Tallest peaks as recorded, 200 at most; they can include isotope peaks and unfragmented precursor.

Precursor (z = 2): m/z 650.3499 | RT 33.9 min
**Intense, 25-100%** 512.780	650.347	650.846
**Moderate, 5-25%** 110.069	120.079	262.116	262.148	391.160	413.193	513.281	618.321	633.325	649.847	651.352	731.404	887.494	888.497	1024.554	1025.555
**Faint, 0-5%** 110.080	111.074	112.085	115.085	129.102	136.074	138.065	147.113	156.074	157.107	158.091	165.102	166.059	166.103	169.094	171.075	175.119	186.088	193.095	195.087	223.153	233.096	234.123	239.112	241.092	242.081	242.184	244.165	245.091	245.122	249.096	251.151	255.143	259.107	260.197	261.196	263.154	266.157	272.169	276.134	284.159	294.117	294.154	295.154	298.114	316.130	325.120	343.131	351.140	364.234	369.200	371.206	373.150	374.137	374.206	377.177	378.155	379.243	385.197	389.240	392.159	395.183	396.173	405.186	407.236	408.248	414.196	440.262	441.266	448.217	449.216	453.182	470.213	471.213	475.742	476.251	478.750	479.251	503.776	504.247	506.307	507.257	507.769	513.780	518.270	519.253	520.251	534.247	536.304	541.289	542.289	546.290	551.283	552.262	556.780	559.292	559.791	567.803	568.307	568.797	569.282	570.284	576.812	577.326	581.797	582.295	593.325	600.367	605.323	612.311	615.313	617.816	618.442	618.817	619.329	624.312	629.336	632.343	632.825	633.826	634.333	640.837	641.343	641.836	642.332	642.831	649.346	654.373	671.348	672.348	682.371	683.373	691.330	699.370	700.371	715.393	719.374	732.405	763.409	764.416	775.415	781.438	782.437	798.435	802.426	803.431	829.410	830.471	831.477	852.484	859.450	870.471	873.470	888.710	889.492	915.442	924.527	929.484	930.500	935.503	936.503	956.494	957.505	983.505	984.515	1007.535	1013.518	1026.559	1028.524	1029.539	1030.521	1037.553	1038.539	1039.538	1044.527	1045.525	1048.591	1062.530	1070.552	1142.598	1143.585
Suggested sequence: FQHGVIVAADSR (prob. 0.90)
Modifications: none
Molecular formula: C57H90N18O17
Calculated mass: 1298.6731 Da
Mass error: +9.3 ppm
Backbone bonds with an ion: 11 of 11
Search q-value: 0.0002
Measured neutral mass: 1298.685 Da
Stretches of unproven order: none
Peak assignments: 650.347 -> parent 2+, 650.846 -> parent 2+ 13C, 512.780 -> y10 2+, 887.494 -> y9, 262.148 -> y2, 513.281 -> y10 2+ 13C, 651.352 -> parent 2+ 13C2, 1024.554 -> y10, 731.404 -> y7, 110.069 -> H immonium, 888.497 -> y9 13C, 413.193 -> b3, 120.079 -> F immonium, 1025.555 -> y10 13C, 618.321 -> y6, 830.471 -> y8, 641.836 -> parent-NH3 2+, 569.282 -> b5, 519.253 -> y5, 195.087 -> internal HG, 732.405 -> y7 13C, 276.134 -> b2, 294.154 -> internal HGV, 641.343 -> parent-H2O 2+, 470.213 -> b4, 1038.539 -> b10, 568.307 -> y11-H2O 2+ 13C, 682.371 -> b6, 831.477 -> y8 13C, 642.332 -> parent-NH3 2+ 13C, 567.803 -> y11-H2O 2+, 395.183 -> b3-H2O, 513.780 -> y10 2+ 13C2, 259.107 -> b2-NH3, 175.119 -> y1, 619.329 -> y6 13C, 263.154 -> y2 13C, 1039.538 -> b10 13C, 570.284 -> b5 13C, 503.776 -> y10-H2O 2+, 541.289 -> a5, 448.217 -> y4, 781.438 -> b7, 414.196 -> b3 13C, 1026.559 -> y10 13C2, 852.484 -> b8, 683.373 -> b6 13C, 377.177 -> y3, 471.213 -> b4 13C, 542.289 -> a5 13C, 157.107 -> y1-H2O, 112.085 -> R-NH3 immonium, 782.437 -> b7 13C, 576.812 -> y11 2+, 396.173 -> b3-NH3, 245.122 -> y2-NH3, 158.091 -> y1-NH3, 449.216 -> y4 13C, 552.262 -> b5-NH3, 642.831 -> parent-NH3 2+ 13C2, 654.373 -> a6, 1007.535 -> y10-NH3, 111.074 -> H immonium 13C, 385.197 -> a3, 295.154 -> internal HGV 13C, 453.182 -> b4-NH3, 870.471 -> y9-NH3

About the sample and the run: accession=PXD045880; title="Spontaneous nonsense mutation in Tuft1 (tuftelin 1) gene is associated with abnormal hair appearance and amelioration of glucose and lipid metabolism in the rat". The material is from Rattus norvegicus. Liver powder solubilised in 1% SDS, reduced with TCEP, alkylated with MMTS, SP4 cleanup, Lys-C/trypsin digestion, C18 desalting; 50 cm C18 nanoLC, 120 min gradient, Orbitrap Exploris 480 DDA with FAIMS (-40/-60 V). The sample: strain: BXH6 recombinant inbred; material: liver; genotype: Tuft1 nonsense mutant. Protein cleavage by trypsin. Fragmentation was carried out by HCD, with Orbitrap Exploris 480 as the instrument.